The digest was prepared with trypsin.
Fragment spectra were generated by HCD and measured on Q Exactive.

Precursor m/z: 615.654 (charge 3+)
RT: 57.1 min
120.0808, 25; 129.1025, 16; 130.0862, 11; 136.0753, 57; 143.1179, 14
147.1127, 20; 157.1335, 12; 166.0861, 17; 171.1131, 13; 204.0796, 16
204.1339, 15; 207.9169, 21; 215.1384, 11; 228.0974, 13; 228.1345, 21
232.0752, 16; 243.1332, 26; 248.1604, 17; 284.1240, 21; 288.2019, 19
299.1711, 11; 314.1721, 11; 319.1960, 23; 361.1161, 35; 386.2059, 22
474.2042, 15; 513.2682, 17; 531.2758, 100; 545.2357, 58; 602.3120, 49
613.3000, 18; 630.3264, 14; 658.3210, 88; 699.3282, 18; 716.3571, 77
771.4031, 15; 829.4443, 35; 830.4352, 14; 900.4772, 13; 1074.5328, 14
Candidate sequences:
* C[+57.0215]AELALLSSALNAPDATK | 99%
PTMs: carbamidomethylation on C1
Elemental formula: C78H133N21O28S
Matched intensity: 75%
Backbone bonds with an ion: 14 of 17
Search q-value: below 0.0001
Order not shown by the fragments: C1-A2, P14-D15
Peak assignments:
* 147.11 = y1+
* 248.16 = y2+
* 319.20 = y3+
* 531.28 = y5+
* 602.31 = y6+
* 716.36 = y7+
* 829.44 = y8+
* 900.48 = y9+
* 1074.53 = y11+
* 232.08 = b2+
* 361.12 = b3+
* 474.20 = b4+
* 545.24 = b5+
* 658.32 = b6+
* 771.40 = b7+
* 129.10 = y1-H2O+
* 130.09 = y1-NH3+
* 513.27 = y5-H2O+
* 699.33 = y7-NH3+
* 204.08 = a2+
* 630.33 = a6+
* 215.14 = EL-CO internal
* 228.13 = LN internal
* 243.13 = EL internal
* 284.12 = APD internal
* 299.17 = ALN internal
* 314.17 = AEL internal